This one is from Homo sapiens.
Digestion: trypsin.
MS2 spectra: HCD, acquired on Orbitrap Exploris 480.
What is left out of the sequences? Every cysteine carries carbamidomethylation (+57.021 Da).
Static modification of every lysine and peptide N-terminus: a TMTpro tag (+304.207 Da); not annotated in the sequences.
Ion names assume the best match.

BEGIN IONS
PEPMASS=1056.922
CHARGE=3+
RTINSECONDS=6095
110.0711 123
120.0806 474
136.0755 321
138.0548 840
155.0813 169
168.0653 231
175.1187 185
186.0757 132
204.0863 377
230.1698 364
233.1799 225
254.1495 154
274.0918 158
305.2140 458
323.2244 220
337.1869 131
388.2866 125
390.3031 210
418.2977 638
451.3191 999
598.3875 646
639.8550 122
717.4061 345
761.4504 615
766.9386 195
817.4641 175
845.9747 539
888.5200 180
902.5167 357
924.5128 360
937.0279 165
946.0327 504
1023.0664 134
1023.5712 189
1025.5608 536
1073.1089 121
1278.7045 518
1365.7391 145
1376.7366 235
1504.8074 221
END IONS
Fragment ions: y1+ at 451.3191, y2+ at 598.3875, y3+ at 761.4504, y4+ at 924.5128, y5+ at 1025.5608, y8+ at 1278.7045, y8++ at 639.8550, y9+ at 1365.7391, b1+ at 418.2977, b10++ at 717.4061, b11++ at 766.9386, b12++ at 817.4641, b13++ at 845.9747, b14++ at 902.5167, b15++ at 946.0327, b17++ at 1023.0664, b15-H2O++ at 937.0279, a1+ at 390.3031, int. PG at 155.0813, int. PGV at 254.1495, immonium F at 120.0806, immonium Y at 136.0755, cleaved tag at 305.2140, b17++ isotope at 1023.5712
Possible peptides:
#1 LPISRNTFAEVTGLSPGVTYYFK, firm
Modified residues: only the fixed ones
Elemental formula: C136[13C]14H232N30[15N]4O40
Share of listed intensity explained: 70%
Protein match: Fibronectin (FN1, P02751)
Position in protein: 954-976
Precursor neutral mass: 3167.744 Da